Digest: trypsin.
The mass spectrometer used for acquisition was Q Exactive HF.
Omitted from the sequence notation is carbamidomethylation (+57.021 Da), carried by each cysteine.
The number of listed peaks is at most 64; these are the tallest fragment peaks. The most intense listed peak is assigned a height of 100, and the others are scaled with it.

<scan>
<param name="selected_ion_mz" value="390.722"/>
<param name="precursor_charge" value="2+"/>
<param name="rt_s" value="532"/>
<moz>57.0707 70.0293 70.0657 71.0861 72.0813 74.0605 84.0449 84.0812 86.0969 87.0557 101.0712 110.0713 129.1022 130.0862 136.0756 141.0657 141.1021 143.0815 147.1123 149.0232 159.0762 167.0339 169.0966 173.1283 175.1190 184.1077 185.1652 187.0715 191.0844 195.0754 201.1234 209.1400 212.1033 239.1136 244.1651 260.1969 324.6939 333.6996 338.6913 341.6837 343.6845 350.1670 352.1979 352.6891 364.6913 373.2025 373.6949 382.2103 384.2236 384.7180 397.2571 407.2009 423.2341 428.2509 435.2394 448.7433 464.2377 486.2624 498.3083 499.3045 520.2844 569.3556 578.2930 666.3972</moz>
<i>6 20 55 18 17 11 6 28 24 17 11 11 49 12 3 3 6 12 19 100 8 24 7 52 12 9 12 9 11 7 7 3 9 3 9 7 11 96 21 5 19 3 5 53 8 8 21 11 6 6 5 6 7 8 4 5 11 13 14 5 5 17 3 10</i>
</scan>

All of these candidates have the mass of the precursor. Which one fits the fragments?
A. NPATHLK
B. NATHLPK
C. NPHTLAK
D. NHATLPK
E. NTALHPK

Chosen: A (NPATHLK).

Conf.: very high
Identified fragments: immonium P at 70.07, immonium T at 74.06, immonium K-NH3 at 84.08, immonium L/I at 86.10, a1 at 87.06, immonium H at 110.07, y1-H2O at 129.10, y1-NH3 at 130.09, y1 at 147.11, a2 at 184.11, b2-NH3 at 195.08, b2 at 212.10, y2 at 260.20, y6-H2O++ at 324.69, y6++ at 333.70, internal THL at 352.20, p-NH3++ at 382.21, y3 at 397.26, internal ATHL at 423.23, y4 at 498.31, y6 at 666.40